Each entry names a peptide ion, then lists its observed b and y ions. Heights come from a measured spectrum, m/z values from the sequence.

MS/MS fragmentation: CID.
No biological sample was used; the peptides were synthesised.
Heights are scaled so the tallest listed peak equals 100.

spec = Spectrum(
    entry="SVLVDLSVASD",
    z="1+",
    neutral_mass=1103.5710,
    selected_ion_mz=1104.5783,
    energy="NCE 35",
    ions=[(399.260,2,"b4"),(478.214,2,"y5"),(514.287,9,"b5"),(591.298,11,"y6"),(627.371,23,"b6"),(706.325,9,"y7"),(714.403,32,"b7"),(805.394,8,"y8"),(813.472,50,"b8"),(884.509,98,"b9"),(918.478,17,"y9"),(971.541,100,"b10")]
)

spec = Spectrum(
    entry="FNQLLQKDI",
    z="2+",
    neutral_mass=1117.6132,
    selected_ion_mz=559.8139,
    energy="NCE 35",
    ions=[(247.129,11,"y2"),(262.119,10,"b2"),(375.224,19,"y3"),(390.177,6,"b3"),(429.258,15,"y7++"),(436.753,4,"b7++"),(486.280,17,"y8++"),(494.267,100,"b8++"),(503.261,47,"b4"),(616.345,25,"b5"),(729.451,15,"y6"),(744.404,12,"b6"),(857.509,12,"y7"),(872.499,13,"b7"),(971.552,4,"y8"),(987.526,11,"b8")]
)

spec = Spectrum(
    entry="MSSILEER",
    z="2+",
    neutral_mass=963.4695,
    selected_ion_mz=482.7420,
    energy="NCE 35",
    ions=[(175.119,7,"y1"),(219.080,30,"b2"),(304.162,19,"y2"),(306.112,4,"b3"),(373.706,15,"y6++"),(417.222,33,"y7++"),(419.196,19,"b4"),(433.204,52,"y3"),(532.280,11,"b5"),(546.288,93,"y4"),(659.372,22,"y5"),(661.323,7,"b6"),(746.404,100,"y6"),(790.365,7,"b7"),(833.436,56,"y7")]
)

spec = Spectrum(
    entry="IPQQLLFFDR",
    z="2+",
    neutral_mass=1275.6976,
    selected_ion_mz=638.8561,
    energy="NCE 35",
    ions=[(290.146,1,"y2"),(437.214,7,"y3"),(467.261,5,"b4"),(533.788,4,"y8++"),(580.345,7,"b5"),(582.314,100,"y9++"),(584.283,16,"y4"),(693.429,4,"b6"),(697.367,14,"y5"),(810.451,9,"y6"),(840.498,2,"b7"),(938.509,11,"y7"),(1066.568,8,"y8"),(1102.593,2,"b9"),(1163.621,2,"y9")]
)

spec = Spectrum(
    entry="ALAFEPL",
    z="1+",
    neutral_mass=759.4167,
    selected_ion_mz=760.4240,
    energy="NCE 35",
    ions=[(229.155,4,"y2"),(256.166,1,"b3"),(358.197,4,"y3"),(403.234,3,"b4"),(505.266,3,"y4"),(532.277,100,"b5"),(576.303,3,"y5"),(629.329,5,"b6")]
)